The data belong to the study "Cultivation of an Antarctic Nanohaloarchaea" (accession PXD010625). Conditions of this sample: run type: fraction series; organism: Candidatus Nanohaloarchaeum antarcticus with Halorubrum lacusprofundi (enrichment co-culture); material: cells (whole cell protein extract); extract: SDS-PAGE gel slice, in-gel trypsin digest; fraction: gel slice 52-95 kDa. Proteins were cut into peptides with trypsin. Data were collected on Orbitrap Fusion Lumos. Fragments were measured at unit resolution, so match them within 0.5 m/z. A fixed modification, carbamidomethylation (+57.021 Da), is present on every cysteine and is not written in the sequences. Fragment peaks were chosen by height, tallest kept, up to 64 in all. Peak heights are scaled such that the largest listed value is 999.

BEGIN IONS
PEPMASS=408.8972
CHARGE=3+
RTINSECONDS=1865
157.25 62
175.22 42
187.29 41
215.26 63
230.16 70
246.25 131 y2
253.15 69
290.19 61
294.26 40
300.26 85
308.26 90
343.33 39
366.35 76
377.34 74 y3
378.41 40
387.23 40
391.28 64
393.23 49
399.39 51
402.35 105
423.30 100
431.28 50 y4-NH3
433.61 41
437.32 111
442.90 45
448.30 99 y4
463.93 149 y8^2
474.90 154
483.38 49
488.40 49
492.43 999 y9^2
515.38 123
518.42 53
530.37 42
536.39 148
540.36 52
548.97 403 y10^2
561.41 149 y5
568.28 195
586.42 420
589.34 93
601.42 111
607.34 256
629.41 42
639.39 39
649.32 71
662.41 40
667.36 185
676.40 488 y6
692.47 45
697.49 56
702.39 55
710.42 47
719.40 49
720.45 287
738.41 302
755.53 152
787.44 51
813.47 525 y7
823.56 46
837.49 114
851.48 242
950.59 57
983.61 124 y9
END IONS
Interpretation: GAIGIHDLAMVK (confidence 0.99)
Modified residues: none | Intensity explained: 39% | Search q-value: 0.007 | Precursor neutral mass: 1223.670 Da | Residues the ladder does not order: G1-A2, V11-K12